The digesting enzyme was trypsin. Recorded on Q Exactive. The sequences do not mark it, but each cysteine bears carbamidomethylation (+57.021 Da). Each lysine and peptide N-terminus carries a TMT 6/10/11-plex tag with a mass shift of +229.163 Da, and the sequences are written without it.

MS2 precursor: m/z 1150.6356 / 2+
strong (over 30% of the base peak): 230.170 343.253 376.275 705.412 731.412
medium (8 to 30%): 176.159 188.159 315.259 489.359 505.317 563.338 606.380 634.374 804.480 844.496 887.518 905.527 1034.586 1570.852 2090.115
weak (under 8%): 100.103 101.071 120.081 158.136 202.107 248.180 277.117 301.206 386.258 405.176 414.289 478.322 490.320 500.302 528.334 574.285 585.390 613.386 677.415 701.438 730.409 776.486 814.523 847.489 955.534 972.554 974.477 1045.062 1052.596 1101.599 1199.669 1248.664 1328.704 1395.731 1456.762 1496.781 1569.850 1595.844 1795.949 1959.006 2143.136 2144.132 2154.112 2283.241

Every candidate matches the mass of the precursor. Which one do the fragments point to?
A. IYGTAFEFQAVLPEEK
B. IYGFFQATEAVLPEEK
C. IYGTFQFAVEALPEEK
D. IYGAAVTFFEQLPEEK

Choice D (IYGAAVTFFEQLPEEK). Matched b and y ions per candidate: 9 for A, 9 for B, 9 for C and 22 for D.

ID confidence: 0.99
Identified fragments: 101.07 -> imm Q, 120.08 -> imm F, 230.17 -> whole tag, 277.12 -> internal FE, 315.26 -> a1, 343.25 -> b1, 376.28 -> y1, 405.18 -> internal FEQ, 478.32 -> a2, 505.32 -> y2, 563.34 -> b3, 606.38 -> a4, 634.37 -> b4, 677.42 -> a5, 705.41 -> b5, 731.41 -> y4, 776.49 -> a6, 804.48 -> b6, 844.50 -> y5, 887.52 -> b7-H2O, 905.53 -> b7, 955.53 -> y6-NH3, 972.55 -> y6, 1034.59 -> b8-H2O, 1052.60 -> b8, 1101.60 -> y7, 1199.67 -> b9, 1248.66 -> y8, 1328.70 -> b10, 1395.73 -> y9, 1456.76 -> b11, 1496.78 -> y10, 1569.85 -> b12, 1595.84 -> y11, 1795.95 -> b14